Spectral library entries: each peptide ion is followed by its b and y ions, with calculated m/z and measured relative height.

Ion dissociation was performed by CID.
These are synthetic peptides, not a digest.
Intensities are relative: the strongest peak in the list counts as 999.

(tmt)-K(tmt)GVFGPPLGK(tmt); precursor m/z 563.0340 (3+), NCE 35
[
188.642	10 y1(2+),
294.218	40 b1(2+),
322.221	160 y4(2+),
322.728	200 b2(2+),
370.747	659 y5(2+),
372.263	589 b3(2+),
376.276	80 y1,
399.258	20 y6(2+),
433.297	579 y2,
445.797	529 b4(2+),
474.308	999 b5(2+),
522.834	579 b6(2+),
546.381	250 y3,
550.837	10 y9(2+),
571.360	10 b7(2+),
587.428	70 b1,
627.902	160 b8(2+),
643.434	939 y4,
644.450	310 b2,
656.413	80 b9(2+),
740.487	450 y5,
743.518	170 b3,
797.508	400 y6,
890.586	160 b4,
944.577	210 y7,
947.608	330 b5,
1100.667	40 y9
]

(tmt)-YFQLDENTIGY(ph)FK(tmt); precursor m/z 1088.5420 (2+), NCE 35
[
376.276	180 y1,
393.234	100 b1,
523.344	140 y2,
540.302	100 b2,
668.361	250 b3,
754.865	10 y10(2+),
766.374	110 y3,
781.445	200 b4,
818.895	30 y11(2+),
823.395	549 y4,
892.429	60 y12(2+),
896.472	999 b5,
936.479	140 y5,
1025.514	440 b6,
1037.527	290 y6,
1139.557	180 b7,
1151.570	220 y7,
1240.605	100 b8,
1280.613	150 y8,
1353.689	200 b9,
1395.640	190 y9,
1410.710	90 b10,
1508.724	80 y10,
1636.782	20 y11,
1653.740	60 b11,
1783.851	100 y12,
1800.808	80 b12
]

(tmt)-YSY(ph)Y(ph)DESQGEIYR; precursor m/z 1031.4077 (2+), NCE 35
[
338.182	40 y2,
393.234	110 b1,
451.266	140 y3,
480.266	40 b2,
491.235	20 y8(2+),
548.749	10 y9(2+),
580.309	50 y4,
637.330	240 y5,
723.295	20 b3,
765.389	130 y6,
791.779	10 y11(2+),
835.295	60 y12(2+),
852.421	360 y7,
966.325	170 b4,
981.464	999 y8,
1081.352	519 b5,
1096.491	30 y9,
1210.394	250 b6,
1297.426	50 b7,
1339.520	30 y10,
1425.485	70 b8,
1482.506	30 b9,
1582.550	30 y11,
1611.549	90 b10,
1669.582	120 y12,
1724.633	70 b11,
1887.697	40 b12
]

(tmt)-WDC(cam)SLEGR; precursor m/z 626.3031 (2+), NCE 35
[
232.140	470 y2,
361.183	30 y3,
416.250	120 b1,
474.267	40 y4,
531.276	999 b2,
561.299	70 y5,
691.307	100 b3,
721.330	879 y6,
778.339	210 b4,
836.357	270 y7,
891.423	300 b5,
1020.466	919 b6,
1077.487	150 b7
]